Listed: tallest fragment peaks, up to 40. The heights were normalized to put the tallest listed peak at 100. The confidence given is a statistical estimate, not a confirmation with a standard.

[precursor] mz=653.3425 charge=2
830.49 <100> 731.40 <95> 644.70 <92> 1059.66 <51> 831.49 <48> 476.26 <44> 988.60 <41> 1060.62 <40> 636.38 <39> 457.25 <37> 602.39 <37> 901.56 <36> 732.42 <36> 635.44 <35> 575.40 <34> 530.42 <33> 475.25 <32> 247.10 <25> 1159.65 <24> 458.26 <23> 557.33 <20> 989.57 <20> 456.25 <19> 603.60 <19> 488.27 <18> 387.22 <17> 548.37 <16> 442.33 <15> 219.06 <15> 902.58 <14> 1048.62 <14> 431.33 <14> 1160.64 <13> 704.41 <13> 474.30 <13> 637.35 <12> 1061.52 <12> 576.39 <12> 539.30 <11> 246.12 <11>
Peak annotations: 246.12 y2 +VK; 431.33 y4 +GQ; 488.27 y5 +G; 602.39 y6 +N; 731.40 y7 +E; 830.49 y8 +V; 901.56 y9 +A; 988.60 y10 +S; 1059.66 y11 +A; 530.42 y11^2; 247.10 b2 +VF; 476.26 b5 +ASA; 575.40 b6 +V; 704.41 b7 +E; 1159.65 b12; 442.33 y9-H2O^2; 387.22 b4-H2O; 557.33 b6-H2O; 644.70 prec-H2O^2; 576.39 b6 isotope; 732.42 y7 isotope; 831.49 y8 isotope; 902.58 y9 isotope; 989.57 y10 isotope; 1160.64 b12 isotope
Likeliest peptide: VFASAVENGGQVK
Certainty: firm
Modified residues: none | Molecular formula: C57H92N16O19 | Share of listed intensity explained: 72% | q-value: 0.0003 | Source protein: Aspartate--tRNA(Asp/Asn) ligase (aspS, A0A7V9Z3Y5) | Taxon: Thermaerobacillus caldiproteolyticus | Measured neutral mass: 1304.670 Da

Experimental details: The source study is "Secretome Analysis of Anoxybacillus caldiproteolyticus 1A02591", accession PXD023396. The origin of the sample is Thermaerobacillus caldiproteolyticus. Recorded for this sample: strain: 1A02591; material: culture supernatant (secretome); medium: casein medium (0.3% casein, 0.2% yeast extract, artificial seawater, pH 7.5); time: 12 h growth at 55°C; extract: TCA/acetone precipitated proteins, trypsin digest; genome: JAEILW000000000. Digestion protease: trypsin. Instrument: LTQ Orbitrap Elite, CID. Fragment m/z values are accurate only to about 0.5.